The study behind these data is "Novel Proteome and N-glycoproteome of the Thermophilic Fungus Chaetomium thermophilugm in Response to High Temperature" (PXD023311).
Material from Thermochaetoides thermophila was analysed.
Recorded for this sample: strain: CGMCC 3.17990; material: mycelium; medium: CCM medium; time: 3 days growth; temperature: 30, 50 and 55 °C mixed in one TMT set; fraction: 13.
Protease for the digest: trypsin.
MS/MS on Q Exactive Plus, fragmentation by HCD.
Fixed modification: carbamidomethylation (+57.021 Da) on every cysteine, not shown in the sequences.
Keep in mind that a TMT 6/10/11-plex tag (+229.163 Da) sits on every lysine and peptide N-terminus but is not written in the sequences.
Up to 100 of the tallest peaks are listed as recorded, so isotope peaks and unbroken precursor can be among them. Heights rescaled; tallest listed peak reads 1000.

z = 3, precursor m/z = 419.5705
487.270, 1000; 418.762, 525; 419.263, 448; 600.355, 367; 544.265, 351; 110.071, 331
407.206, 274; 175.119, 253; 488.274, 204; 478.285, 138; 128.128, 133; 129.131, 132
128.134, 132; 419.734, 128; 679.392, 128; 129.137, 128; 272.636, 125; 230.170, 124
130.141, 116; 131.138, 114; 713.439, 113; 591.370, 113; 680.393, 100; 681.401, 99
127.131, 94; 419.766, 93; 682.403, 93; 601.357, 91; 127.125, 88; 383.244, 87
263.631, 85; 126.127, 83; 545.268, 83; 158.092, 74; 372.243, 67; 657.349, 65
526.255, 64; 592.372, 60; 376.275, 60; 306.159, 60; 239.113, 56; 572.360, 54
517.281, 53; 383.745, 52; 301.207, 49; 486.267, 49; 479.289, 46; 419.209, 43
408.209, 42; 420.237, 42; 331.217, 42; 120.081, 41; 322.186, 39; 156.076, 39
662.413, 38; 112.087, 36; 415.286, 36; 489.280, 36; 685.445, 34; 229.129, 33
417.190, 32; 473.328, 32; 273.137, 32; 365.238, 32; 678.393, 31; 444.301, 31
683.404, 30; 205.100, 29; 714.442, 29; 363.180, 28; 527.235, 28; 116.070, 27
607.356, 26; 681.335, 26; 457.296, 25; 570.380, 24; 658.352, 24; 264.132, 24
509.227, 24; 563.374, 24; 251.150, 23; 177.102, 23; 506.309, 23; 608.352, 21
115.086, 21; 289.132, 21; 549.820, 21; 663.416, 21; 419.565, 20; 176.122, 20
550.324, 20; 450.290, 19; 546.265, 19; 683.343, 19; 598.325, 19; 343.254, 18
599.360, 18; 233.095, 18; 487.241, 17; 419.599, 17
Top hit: AADLLHTMR, 0.99
Calculated mass: 1255.6910 Da | Precursor mass error: -1.0 ppm | Backbone bonds with an ion: 8 of 8 | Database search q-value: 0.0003 | Species: Chaetomium thermophilum | Order not fixed by the main ion series: none
Peak annotations: 110.071 (imm. H); 112.087 (imm. R-NH3); 126.127 (tag reporter); 127.125 (tag reporter); 127.131 (tag reporter); 128.128 (tag reporter); 128.134 (tag reporter); 129.131 (tag reporter); 129.137 (tag reporter); 130.141 (tag reporter); 131.138 (tag reporter); 158.092 (y1-NH3+); 175.119 (y1+); 176.122 (y1+ M+1); 205.100 (internal TM-CO); 230.170 (intact tag); 233.095 (internal TM); 239.113 (internal HT); 251.150 (internal LH); 263.631 (y4-H2O++); 264.132 (y4-H2O++ M+1); 272.636 (y4++); 273.137 (y4++ M+1); 289.132 (y2-NH3+); 301.207 (b1+); 306.159 (y2+); 372.243 (b2+); 407.206 (y3+); 408.209 (y3+ M+1); 487.270 (b3+); 488.274 (b3+ M+1); 489.280 (b3+ M+2); 526.255 (y4-H2O+); 527.235 (y4-NH3+); 544.265 (y4+); 545.268 (y4+ M+1); 572.360 (a4+); 600.355 (b4+); 601.357 (b4+ M+1); 657.349 (y5+); 658.352 (y5+ M+1); 685.445 (a5+); 713.439 (b5+); 714.442 (b5+ M+1)